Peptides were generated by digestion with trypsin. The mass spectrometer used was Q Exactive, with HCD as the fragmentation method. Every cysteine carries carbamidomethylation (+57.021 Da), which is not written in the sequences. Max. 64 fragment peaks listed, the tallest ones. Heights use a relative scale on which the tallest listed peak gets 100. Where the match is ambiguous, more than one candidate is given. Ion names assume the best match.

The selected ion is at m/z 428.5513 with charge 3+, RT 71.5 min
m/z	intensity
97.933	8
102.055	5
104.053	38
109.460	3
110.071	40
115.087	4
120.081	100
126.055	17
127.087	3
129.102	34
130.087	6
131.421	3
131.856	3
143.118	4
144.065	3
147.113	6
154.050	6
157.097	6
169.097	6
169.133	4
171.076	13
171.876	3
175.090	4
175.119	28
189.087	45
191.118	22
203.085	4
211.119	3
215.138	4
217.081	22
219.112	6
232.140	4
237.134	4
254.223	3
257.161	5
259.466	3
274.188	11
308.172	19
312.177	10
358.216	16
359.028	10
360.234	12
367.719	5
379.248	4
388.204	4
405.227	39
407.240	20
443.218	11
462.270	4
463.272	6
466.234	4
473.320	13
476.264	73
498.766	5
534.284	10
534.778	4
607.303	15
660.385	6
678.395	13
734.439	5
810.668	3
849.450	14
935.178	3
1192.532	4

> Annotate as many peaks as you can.
147.113 = y1, 360.234 = y3, 473.320 = y4, 367.719 = y6(2+), 849.450 = y7, 498.766 = y8(2+), 534.284 = y9(2+), 217.081 = b2, 129.102 = y1-H2O, 130.087 = y1-NH3, 189.087 = a2, 102.055 = E immonium, 120.081 = F immonium

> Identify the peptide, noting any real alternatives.
SEAFDNFLGRK (99%)
Looks chimeric with: GLHVIGTMAMVR, charge 3, m/z 428.90; its peaks: 175.119 = y1, 274.188 = y2, 308.172 = b3, 405.227 = y3, 407.240 = b4, 476.264 = y4, 607.303 = y5, 678.395 = b7